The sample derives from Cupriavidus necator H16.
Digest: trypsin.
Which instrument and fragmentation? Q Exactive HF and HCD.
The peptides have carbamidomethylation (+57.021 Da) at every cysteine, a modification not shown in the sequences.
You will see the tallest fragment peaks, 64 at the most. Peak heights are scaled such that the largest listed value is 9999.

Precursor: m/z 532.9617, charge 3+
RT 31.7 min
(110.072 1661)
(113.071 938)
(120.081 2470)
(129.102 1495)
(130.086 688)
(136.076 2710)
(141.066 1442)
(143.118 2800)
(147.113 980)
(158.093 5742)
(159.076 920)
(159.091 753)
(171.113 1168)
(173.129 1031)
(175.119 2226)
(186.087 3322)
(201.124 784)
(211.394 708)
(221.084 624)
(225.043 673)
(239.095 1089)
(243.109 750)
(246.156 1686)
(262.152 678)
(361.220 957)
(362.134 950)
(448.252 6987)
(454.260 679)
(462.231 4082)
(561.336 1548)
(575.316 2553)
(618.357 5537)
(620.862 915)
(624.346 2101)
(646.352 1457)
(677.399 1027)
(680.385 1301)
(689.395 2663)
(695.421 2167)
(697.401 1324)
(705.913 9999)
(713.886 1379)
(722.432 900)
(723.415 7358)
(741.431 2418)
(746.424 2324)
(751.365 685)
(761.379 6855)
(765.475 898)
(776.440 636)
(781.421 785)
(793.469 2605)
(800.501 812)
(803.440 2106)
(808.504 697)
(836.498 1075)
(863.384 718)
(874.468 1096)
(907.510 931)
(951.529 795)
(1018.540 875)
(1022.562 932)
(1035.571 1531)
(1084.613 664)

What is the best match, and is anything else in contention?
1) AVERPAVIN(deam)AISEAR (almost certain, 99%)

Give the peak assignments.
723.42 → b7
761.38 → y7
158.09 → y1-NH3
462.23 → y4
143.12 → a2
575.32 → y5
175.12 → y1
695.42 → a7
624.35 → b6
246.16 → y2
646.35 → y6
713.89 → y13++
171.11 → b2
874.47 → y8
836.50 → b8
1022.56 → b10
951.53 → b9
808.50 → a8

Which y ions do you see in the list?
y1, y2, y4, y5, y6, y7, y8 and y13.